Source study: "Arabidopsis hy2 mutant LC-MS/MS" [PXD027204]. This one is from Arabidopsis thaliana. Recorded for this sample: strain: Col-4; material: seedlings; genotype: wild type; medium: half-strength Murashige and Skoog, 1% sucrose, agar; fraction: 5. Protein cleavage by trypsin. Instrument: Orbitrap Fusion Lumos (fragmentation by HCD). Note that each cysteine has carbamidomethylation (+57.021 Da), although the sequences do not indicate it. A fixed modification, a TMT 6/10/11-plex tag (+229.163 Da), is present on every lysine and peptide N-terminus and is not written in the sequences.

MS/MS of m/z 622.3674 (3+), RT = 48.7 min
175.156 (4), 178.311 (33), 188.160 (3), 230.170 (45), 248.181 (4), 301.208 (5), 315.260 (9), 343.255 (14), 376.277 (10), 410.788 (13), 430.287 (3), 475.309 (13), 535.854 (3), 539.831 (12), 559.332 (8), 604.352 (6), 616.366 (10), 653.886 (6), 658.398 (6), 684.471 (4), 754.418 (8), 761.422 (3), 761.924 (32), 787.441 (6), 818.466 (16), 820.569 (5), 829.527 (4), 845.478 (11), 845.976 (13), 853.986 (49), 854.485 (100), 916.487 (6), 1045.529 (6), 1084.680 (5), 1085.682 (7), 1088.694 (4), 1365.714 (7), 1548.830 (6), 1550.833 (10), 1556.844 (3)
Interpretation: ISEVEEESKK, probability 99%
Chemical formula: C73[13C]12H144N15[15N]3O27
Precursor mass error: +2.2 ppm
Share of listed intensity explained: 41%
Stretches of unproven order: S8-K9
Peak annotations: 230.17 = tag ion, 761.92 = y9^2, 343.26 = b1, 410.79 = y3^2, 475.31 = y4^2, 539.83 = y5^2, 376.28 = y1, 616.37 = p-18^3, 315.26 = a1, 559.33 = b3, 658.40 = b4, 787.44 = b5, 1045.53 = b7, 916.49 = b6, 653.89 = y7^2, 604.35 = y6^2, 820.57 = y3, 430.29 = b2